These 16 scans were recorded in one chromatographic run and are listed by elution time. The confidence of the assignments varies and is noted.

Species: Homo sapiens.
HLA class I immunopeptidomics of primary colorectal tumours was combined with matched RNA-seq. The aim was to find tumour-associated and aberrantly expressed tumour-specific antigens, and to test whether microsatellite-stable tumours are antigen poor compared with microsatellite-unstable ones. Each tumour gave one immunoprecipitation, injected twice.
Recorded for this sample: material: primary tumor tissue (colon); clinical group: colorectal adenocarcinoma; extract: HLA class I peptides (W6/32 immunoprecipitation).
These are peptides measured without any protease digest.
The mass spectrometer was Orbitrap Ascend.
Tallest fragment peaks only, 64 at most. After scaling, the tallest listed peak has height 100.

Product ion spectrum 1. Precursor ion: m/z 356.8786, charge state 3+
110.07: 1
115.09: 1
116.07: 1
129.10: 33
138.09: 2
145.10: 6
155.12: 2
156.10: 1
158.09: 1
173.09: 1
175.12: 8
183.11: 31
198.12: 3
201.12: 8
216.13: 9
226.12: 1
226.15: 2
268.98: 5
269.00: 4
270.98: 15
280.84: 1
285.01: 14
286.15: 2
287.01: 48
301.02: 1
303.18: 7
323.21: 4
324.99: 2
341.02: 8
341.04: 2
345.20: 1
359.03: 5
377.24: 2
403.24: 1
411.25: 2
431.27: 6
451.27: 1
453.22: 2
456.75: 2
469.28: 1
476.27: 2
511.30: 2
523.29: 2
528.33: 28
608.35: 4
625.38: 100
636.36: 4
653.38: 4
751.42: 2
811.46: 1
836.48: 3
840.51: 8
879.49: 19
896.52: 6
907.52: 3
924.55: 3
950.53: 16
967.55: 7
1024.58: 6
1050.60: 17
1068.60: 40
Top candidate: EVSKPPKQR - confident
Monoisotopic mass: 1067.6087 Da
Mass error: +4.9 ppm
Explained intensity: 35%
Order not fixed by the main ion series: E1-V2
Ion assignments: y5 (625.38), y4 (528.33), y7 (840.51), a2 (201.12), y1 (175.12), y2 (303.18), y3 (431.27), y5-NH3 (608.35), internal-KPP (323.21), y6(2+) (377.24), y4-NH3 (511.30), y2-NH3 (286.15), b5-H2O (523.29), y7(3+) (280.84), y1-NH3 (158.09), internal-PPKQ (451.27)

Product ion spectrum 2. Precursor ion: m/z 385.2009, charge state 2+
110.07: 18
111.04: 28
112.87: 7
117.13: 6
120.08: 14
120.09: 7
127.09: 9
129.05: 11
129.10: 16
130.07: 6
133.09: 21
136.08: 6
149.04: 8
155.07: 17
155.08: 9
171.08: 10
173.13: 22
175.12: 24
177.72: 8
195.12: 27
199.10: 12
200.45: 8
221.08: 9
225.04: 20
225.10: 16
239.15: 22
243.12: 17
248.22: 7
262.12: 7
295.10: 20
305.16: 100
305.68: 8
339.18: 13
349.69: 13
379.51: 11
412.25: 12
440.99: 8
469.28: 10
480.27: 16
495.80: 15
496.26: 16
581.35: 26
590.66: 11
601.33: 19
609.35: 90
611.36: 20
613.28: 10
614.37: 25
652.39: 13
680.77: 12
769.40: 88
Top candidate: unassigned

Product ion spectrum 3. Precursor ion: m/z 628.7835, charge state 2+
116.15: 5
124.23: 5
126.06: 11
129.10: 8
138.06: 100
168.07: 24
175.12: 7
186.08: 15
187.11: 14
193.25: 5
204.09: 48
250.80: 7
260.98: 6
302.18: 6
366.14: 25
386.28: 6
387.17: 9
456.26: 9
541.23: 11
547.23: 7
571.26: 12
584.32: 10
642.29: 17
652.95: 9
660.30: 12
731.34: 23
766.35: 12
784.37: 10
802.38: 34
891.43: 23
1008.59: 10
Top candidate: unknown

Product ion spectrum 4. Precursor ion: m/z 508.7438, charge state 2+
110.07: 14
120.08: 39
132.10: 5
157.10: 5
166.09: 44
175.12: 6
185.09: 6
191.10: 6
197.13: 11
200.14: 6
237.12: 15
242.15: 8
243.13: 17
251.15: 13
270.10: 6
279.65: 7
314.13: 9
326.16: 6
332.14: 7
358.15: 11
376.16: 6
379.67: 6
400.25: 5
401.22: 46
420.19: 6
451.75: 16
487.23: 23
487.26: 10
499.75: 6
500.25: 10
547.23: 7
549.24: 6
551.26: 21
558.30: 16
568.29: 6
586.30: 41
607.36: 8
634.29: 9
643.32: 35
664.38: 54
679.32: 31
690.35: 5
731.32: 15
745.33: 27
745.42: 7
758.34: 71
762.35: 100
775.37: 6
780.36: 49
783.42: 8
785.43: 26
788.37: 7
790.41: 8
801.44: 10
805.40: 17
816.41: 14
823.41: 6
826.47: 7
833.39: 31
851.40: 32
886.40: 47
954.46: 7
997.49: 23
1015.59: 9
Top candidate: no peptide assigned

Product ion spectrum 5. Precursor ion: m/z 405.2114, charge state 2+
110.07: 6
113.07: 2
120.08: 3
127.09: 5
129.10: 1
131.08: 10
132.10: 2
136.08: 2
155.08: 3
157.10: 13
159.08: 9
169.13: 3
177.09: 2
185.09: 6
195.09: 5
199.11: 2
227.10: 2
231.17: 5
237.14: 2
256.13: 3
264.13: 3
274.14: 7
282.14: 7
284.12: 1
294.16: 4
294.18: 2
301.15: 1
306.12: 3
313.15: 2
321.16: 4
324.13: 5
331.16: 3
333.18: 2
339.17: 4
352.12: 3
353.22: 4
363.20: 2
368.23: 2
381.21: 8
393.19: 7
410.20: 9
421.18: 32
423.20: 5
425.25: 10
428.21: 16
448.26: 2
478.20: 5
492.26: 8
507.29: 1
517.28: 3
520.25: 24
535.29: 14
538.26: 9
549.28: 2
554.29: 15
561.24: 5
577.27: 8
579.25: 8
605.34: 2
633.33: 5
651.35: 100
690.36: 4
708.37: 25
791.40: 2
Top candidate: TGPEGHVL - confident
Monoisotopic mass: 808.4079 Da
Mass error: +0.4 ppm
Explained intensity: 64%
Order not fixed by the main ion series: none
Ion assignments: y6 (651.35), internal-PEGH (421.18), y7 (708.37), internal-PEGHV (520.25), y5 (554.29), a2 (131.08), y4 (425.25), b2 (159.08), b6 (579.25), immonium H (110.07), internal-GH (195.09), y6-H2O (633.33), internal-EGH (324.13), internal-GP-CO (127.09), y2 (231.17), internal-EGHV (423.20), b6-H2O (561.24), internal-GHV (294.16), y7-H2O (690.36), internal-GP (155.08), b3 (256.13), internal-EGH-H2O (306.12), internal-PE-CO (199.11), internal-PE (227.10), y1 (132.10), internal-HV (237.14), y3 (368.23), internal-GPE (284.12)

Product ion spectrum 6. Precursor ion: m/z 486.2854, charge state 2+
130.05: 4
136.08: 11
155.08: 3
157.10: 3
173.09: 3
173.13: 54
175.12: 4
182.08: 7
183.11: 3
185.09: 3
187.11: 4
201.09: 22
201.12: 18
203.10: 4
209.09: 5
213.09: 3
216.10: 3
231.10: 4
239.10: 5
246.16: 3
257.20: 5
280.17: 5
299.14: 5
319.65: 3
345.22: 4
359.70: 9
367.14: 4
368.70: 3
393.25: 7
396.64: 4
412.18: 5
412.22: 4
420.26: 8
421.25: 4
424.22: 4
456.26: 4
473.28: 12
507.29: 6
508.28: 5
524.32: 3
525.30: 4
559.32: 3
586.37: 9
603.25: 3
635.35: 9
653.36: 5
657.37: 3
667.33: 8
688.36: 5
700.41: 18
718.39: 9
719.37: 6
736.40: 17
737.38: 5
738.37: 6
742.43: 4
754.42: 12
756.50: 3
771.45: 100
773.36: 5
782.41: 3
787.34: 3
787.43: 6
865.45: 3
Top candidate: TVANLQVAR - fairly confident
Monoisotopic mass: 970.5560 Da
Mass error: +0.3 ppm
Explained intensity: 46%
Order not fixed by the main ion series: T1-V2
Ion assignments: y7 (771.45), a2 (173.13), b2 (201.12), y6 (700.41), y4 (473.28), y7-NH3 (754.42), y5 (586.37), y4-NH3 (456.26), y1 (175.12), y3 (345.22), y2 (246.16), b2-H2O (183.11)

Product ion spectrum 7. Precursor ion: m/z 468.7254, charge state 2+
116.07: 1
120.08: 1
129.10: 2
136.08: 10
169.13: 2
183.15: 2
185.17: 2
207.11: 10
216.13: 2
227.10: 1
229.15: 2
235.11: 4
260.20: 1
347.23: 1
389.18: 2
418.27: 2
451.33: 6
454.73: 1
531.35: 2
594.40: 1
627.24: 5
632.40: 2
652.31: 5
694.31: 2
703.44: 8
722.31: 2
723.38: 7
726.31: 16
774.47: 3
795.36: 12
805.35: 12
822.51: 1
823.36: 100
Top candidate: no peptide assigned
A peptide near this m/z would explain some peaks: YAATIASKL, charge 2, m/z 469.27; its peaks: b2 (235.11), y2 (260.20), y3 (347.23), y4 (418.27), y5 (531.35), y6 (632.40), y7 (703.44), y8 (774.47)

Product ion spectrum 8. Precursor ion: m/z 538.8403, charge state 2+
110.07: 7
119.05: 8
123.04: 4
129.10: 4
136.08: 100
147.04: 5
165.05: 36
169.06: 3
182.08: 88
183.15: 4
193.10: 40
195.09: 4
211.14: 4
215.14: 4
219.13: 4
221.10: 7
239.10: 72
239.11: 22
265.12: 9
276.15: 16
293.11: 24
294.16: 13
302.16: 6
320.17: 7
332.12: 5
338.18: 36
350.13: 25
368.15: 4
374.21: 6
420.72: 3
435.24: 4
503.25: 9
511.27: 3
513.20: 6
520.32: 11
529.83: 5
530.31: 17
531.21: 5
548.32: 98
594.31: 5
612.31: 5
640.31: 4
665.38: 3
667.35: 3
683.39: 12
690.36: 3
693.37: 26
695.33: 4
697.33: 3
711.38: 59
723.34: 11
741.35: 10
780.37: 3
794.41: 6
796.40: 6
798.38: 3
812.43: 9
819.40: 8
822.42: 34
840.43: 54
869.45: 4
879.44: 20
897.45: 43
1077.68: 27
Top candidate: not identified
A peptide near this m/z would explain some peaks: HTVPIYEGY, charge 2, m/z 539.76; its peaks: y1 (182.08), y2 (239.10), b2 (239.11), b3 (338.18), y3 (368.15), b4 (435.24), y4 (531.21), b5 (548.32), b6 (711.38), y6 (741.35), b7 (840.43), b8 (897.45)

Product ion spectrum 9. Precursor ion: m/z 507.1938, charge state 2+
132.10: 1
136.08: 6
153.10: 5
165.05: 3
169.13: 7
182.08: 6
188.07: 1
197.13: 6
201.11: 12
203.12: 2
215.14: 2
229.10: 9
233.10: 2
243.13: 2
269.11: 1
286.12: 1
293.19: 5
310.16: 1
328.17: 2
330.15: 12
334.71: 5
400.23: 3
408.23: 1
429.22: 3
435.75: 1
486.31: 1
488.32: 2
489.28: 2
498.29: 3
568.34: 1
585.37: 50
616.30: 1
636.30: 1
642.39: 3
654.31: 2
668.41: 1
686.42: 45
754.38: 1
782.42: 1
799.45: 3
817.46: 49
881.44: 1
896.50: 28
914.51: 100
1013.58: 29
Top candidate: unknown
A peptide near this m/z would explain some peaks: VPMTPLRTV, charge 2, m/z 507.29; its peaks: b2 (197.13), b3 (328.17), b4 (429.22), y4 (488.32), y5 (585.37), y6 (686.42), y7 (817.46), b8 (896.50), y8 (914.51)

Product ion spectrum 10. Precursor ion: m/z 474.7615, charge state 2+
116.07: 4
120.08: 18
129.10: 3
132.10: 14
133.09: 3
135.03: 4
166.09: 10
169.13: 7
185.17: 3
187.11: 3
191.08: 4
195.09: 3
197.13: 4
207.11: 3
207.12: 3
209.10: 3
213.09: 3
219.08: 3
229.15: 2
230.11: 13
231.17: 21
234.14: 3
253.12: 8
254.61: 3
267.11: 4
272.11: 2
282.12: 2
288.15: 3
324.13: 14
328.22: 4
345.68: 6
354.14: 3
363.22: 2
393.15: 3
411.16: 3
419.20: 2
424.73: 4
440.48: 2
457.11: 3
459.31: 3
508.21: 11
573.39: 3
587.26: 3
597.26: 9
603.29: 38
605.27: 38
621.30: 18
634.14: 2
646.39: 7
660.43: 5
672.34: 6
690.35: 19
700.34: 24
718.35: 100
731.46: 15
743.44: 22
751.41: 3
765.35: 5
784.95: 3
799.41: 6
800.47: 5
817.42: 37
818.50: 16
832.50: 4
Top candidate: EHSGPPIVI - fairly confident
Monoisotopic mass: 947.5076 Da
Mass error: +0.9 ppm
Explained intensity: 48%
Order not fixed by the main ion series: E1-H2
Ion assignments: b7 (718.35), b6 (605.27), b8 (817.42), b7-H2O (700.34), y2 (231.17), a7 (690.35), y1 (132.10), b5 (508.21), b8-H2O (799.41), b2 (267.11), b4-H2O (393.15), b4 (411.16), b3 (354.14), b5(2+) (254.61), b6-H2O (587.26), internal-HSG (282.12)

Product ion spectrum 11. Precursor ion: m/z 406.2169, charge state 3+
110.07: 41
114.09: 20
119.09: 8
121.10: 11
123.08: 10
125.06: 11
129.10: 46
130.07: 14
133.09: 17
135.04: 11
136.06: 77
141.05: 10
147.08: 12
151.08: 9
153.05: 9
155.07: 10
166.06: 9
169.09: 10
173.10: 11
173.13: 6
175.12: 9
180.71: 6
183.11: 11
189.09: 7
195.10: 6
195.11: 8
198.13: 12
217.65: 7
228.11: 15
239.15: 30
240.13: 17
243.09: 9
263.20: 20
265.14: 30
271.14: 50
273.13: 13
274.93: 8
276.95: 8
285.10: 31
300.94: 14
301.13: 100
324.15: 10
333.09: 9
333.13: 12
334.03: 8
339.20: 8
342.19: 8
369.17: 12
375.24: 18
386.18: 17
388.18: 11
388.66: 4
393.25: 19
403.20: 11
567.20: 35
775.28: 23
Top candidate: none found

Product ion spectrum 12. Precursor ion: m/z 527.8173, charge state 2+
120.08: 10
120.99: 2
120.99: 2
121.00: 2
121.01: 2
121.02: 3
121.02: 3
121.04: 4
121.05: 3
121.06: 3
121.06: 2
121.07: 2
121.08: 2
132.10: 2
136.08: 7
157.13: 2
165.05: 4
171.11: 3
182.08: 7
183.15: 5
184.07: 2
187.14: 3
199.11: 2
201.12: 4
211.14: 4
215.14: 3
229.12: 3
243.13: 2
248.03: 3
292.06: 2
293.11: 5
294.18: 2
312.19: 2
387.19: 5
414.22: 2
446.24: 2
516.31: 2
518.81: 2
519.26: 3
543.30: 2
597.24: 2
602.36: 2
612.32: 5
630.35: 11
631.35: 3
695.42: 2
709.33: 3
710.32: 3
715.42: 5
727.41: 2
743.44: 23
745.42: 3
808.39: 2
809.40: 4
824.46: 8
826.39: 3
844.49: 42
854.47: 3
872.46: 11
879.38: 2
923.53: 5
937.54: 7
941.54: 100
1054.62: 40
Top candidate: LPTINRLEV - confident
Monoisotopic mass: 1053.6182 Da
Mass error: +1.7 ppm
Explained intensity: 64%
Order not fixed by the main ion series: L7-E8
Ion assignments: y8 (941.54), y7 (844.49), p (1054.62), y6 (743.44), y5 (630.35), b8 (937.54), y8-H2O (923.53), a2 (183.15), b2 (211.14), internal-TI (215.14), y2-H2O (229.12), internal-TI-CO (187.14), internal-PT-CO (171.11), internal-LE (243.13), b3 (312.19), b3-H2O (294.18), internal-PT (199.11), p-H2O(2+) (518.81), b6 (695.42), y4 (516.31)

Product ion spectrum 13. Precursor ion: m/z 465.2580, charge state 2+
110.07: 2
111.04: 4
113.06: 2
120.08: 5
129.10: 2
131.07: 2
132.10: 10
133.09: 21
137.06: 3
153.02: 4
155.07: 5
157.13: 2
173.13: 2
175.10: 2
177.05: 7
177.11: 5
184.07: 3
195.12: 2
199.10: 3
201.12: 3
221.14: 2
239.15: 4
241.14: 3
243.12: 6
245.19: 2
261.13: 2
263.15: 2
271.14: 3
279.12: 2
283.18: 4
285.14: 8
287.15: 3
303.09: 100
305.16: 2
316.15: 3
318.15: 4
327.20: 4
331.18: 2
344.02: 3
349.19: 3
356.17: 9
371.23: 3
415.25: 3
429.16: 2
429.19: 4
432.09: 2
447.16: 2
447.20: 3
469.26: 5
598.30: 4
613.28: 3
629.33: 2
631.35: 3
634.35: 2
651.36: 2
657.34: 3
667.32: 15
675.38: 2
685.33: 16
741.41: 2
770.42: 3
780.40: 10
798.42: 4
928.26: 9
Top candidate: FHAIESLL - fairly confident
Monoisotopic mass: 928.5018 Da
Mass error: -0.4 ppm
Explained intensity: 26%
Order not fixed by the main ion series: F1-H2
Ion assignments: b6 (685.33), b6-H2O (667.32), y1 (132.10), b7-H2O (780.40), b3 (356.17), b2 (285.14), immonium F (120.08), b4 (469.26), b5 (598.30), b7 (798.42), a7 (770.42), a6 (657.34), y2 (245.19), immonium H (110.07)

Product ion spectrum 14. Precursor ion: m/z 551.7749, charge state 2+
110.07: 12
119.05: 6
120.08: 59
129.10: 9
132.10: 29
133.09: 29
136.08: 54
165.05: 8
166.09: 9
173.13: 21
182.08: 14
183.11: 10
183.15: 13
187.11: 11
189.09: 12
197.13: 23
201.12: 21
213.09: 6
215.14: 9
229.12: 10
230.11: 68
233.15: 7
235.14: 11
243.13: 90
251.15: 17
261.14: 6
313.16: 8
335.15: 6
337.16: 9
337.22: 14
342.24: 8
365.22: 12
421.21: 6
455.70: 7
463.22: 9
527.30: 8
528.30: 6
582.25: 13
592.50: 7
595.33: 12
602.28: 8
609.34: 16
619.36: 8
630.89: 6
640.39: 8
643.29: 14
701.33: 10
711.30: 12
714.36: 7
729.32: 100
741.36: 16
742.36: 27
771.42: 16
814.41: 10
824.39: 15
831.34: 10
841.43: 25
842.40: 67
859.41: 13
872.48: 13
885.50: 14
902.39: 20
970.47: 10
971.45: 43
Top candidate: LHSEDFLEL - fairly confident
Monoisotopic mass: 1101.5342 Da
Mass error: +0.9 ppm
Explained intensity: 40%
Order not fixed by the main ion series: L1-H2, S3-D5
Ion assignments: b6 (729.32), y2-H2O (243.13), b7 (842.40), immonium F (120.08), b8 (971.45), y1 (132.10), b2 (251.15), b7-H2O (824.39), b5 (582.25), immonium H (110.07), a6 (701.33), a7 (814.41), y2 (261.14)

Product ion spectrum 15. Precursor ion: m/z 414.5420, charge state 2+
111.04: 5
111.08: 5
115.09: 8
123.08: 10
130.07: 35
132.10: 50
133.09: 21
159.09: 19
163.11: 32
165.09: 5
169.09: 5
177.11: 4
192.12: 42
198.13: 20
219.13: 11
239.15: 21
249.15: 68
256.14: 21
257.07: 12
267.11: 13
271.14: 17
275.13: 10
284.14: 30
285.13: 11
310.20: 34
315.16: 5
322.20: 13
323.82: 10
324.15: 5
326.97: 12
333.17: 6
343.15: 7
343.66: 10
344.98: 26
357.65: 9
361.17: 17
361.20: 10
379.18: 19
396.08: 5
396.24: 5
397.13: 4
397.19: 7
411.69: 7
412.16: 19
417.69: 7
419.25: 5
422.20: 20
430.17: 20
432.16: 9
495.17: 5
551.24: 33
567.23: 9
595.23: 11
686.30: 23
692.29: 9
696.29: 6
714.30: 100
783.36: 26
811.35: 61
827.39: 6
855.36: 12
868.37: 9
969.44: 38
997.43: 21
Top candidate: no confident match
A peptide near this m/z would explain some peaks: FHHEYPWIL, charge 3, m/z 414.54; its peaks: y1 (132.10), b2 (285.13), b3 (422.20), b4 (551.24), b5 (714.30), b6 (811.35), b7 (997.43)

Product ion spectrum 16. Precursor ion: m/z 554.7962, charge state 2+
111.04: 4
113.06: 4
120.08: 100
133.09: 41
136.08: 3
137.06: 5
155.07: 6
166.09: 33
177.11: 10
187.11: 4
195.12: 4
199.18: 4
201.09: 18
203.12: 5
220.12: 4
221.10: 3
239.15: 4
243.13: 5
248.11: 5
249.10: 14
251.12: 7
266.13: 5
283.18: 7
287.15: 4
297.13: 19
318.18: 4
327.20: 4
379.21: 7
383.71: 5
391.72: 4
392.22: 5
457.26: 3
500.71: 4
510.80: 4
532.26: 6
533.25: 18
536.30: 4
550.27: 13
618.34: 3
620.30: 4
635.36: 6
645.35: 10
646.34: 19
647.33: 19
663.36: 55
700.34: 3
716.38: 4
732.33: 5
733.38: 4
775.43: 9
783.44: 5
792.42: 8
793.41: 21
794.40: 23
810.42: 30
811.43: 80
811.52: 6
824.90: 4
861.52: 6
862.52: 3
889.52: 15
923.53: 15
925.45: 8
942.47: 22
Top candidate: no peptide assigned